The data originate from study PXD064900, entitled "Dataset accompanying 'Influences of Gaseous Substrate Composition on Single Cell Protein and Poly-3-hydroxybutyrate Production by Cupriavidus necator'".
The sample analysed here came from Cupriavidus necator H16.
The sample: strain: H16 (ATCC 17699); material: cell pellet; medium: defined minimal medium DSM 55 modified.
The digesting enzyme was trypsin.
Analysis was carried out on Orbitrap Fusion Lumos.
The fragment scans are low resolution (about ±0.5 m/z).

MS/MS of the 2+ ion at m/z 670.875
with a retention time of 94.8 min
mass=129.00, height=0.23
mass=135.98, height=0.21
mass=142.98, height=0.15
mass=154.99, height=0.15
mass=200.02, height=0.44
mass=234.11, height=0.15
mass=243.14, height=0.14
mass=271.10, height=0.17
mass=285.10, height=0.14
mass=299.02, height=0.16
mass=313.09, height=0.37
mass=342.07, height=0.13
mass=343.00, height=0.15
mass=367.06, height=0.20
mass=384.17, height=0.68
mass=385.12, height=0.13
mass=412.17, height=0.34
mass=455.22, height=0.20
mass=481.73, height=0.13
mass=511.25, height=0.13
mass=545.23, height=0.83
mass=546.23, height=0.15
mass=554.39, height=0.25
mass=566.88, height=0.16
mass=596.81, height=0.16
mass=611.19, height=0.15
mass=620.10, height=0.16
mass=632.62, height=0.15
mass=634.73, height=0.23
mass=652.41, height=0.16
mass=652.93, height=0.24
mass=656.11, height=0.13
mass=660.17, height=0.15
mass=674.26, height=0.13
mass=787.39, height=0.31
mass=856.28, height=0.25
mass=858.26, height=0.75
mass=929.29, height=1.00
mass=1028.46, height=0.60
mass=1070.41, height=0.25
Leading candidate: GAALVAALEPVDSK - 0.99
Chemical formula: C59H101N15O20
Calculated monoisotopic mass: 1339.7347 Da
Bond coverage: 9 of 13
Taxon: Cupriavidus necator
Residues the ladder does not order: G1-A2, P10-D12, S13-K14
Fragment assignments: 234.11 = y2 | 545.23 = y5 | 674.26 = y6 | 787.39 = y7 | 858.26 = y8 | 929.29 = y9 | 1028.46 = y10 | 129.00 = b2 | 200.02 = b3 | 313.09 = b4 | 412.17 = b5 | 554.39 = b7 | 285.10 = a4 | 384.17 = a5 | 455.22 = a6 | 546.23 = y5+i